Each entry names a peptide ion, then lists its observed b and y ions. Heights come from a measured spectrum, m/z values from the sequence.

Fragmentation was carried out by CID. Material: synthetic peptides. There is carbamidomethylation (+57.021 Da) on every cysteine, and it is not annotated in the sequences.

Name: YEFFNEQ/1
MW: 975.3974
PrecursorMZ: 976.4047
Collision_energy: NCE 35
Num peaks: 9
293.113 4 b2
390.162 14 y3
440.182 12 b3
537.230 24 y4
587.250 7 b4
684.299 100 y5
701.293 26 b5
813.341 73 y6
830.336 92 b6

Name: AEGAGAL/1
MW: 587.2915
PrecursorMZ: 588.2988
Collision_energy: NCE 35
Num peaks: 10
201.087 4 b2
203.139 13 y2
258.108 6 b3
260.160 2 y3
329.146 19 b4
331.198 6 y4
386.167 15 b5
388.219 26 y5
457.204 100 b6
517.262 19 y6

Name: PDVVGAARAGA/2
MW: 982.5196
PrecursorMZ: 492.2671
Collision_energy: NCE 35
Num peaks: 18
213.087 24 b2
312.155 41 b3
374.215 6 y4
383.714 24 b8++
411.224 36 b4
419.233 10 b9++
443.741 4 y10++
445.252 16 y5
447.743 6 b10++
468.245 6 b5
516.289 14 y6
539.282 8 b6
573.310 100 y7
610.320 4 b7
672.379 55 y8
766.421 4 b8
771.447 21 y9
886.474 5 y10

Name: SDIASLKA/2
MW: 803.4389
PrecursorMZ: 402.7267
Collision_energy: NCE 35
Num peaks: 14
203.066 40 b2
218.150 21 y2
301.697 14 y6++
316.150 33 b3
331.234 14 y3
358.203 100 b7++
359.211 37 y7++
387.187 53 b4
418.266 40 y4
474.219 7 b5
489.303 79 y5
587.304 21 b6
602.387 53 y6
715.398 33 b7

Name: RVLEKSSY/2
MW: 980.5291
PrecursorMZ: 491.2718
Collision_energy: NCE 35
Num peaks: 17
182.081 36 y1
256.177 5 b2
269.113 40 y2
313.703 5 b5++
356.145 10 y3
357.219 24 b6++
369.261 34 b3
400.735 74 b7++
413.221 3 y7++
484.240 12 y4
498.303 45 b4
613.283 5 y5
626.398 100 b5
713.430 28 b6
726.367 2 y6
800.462 10 b7
825.435 9 y7

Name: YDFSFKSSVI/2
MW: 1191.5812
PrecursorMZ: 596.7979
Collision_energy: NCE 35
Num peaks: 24
231.170 5 y2
279.098 31 b2
318.202 5 y3
340.703 2 y6++
384.219 4 y7++
394.684 2 b6++
405.234 4 y4
426.166 16 b3
438.200 5 b7++
457.753 11 y8++
481.716 11 b8++
513.198 28 b4
515.266 9 y9++
531.251 49 b9++
533.329 33 y5
660.266 18 b5
680.398 37 y6
767.430 57 y7
788.361 20 b6
875.393 9 b7
914.498 76 y8
962.425 18 b8
1029.525 9 y9
1061.494 100 b9

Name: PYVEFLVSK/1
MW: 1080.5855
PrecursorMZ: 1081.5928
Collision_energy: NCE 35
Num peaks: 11
360.192 11 b3
446.297 7 y4
489.234 32 b4
593.366 13 y5
636.303 33 b5
722.408 10 y6
749.387 100 b6
821.477 9 y7
848.455 55 b7
935.487 18 b8
984.540 2 y8

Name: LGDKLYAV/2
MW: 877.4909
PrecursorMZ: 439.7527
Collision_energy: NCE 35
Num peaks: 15
171.113 8 b2
189.123 20 y2
286.140 3 b3
345.695 2 b6++
352.187 8 y3
381.213 44 b7++
383.211 5 y7++
414.235 6 b4
465.271 2 y4
527.319 9 b5
593.366 3 y5
690.382 41 b6
708.393 24 y6
761.419 100 b7
765.414 22 y7

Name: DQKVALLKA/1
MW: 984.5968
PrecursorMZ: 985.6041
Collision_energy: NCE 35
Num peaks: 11
372.188 2 b3
444.318 2 y4
471.256 7 b4
515.355 6 y5
542.293 9 b5
614.424 5 y6
655.377 32 b6
742.519 4 y7
768.461 100 b7
870.577 58 y8
896.556 75 b8

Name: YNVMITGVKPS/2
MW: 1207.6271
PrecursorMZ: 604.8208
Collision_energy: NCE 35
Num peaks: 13
203.103 29 y2
331.198 74 y3
430.266 3 y4
487.287 19 y5
508.222 7 b4
552.299 4 b10++
588.335 27 y6
621.307 13 b5
701.419 14 y7
722.354 10 b6
779.376 4 b7
878.444 100 b8
1006.539 39 b9

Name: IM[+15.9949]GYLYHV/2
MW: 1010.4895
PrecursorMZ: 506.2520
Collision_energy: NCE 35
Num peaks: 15
255.145 7 y2
261.127 20 b2
318.148 3 b3
376.192 3 y6++
418.208 14 y3
447.713 34 b7++
449.710 28 y7++
481.212 6 b4
531.293 11 y4
594.296 2 b5
694.356 6 y5
751.377 100 y6
757.359 7 b6
894.418 1 b7
898.413 13 y7

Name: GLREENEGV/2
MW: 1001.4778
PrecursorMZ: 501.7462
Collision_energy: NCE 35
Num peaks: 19
171.113 2 b2
175.108 34 y2
228.632 7 b4++
304.150 8 y3
327.214 18 b3
350.175 6 b6++
414.696 28 b7++
416.693 6 y7++
418.193 14 y4
443.207 96 b8++
456.257 8 b4
473.235 6 y8++
547.236 2 y5
585.299 26 b5
676.278 10 y6
699.342 33 b6
828.385 100 b7
832.380 8 y7
885.406 34 b8

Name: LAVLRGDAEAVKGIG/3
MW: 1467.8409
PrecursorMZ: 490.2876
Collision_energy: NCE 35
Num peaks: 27
185.128 13 b2
272.676 2 y6++
277.195 1 b5++
284.197 4 b3
363.219 2 b7++
372.716 3 y8++
374.240 4 y4
397.281 2 b4
398.737 7 b8++
458.740 2 y10++
463.259 18 b9++
473.308 13 y5
498.777 6 b10++
536.791 7 y11++
544.345 16 y6
548.311 3 b11++
593.333 41 y12++
612.359 4 b12++
640.870 3 b13++
642.867 100 y13++
673.388 4 y7
678.386 38 y14++
697.412 16 b14++
725.430 2 b7
744.425 2 y8
796.468 3 b8
925.510 2 b9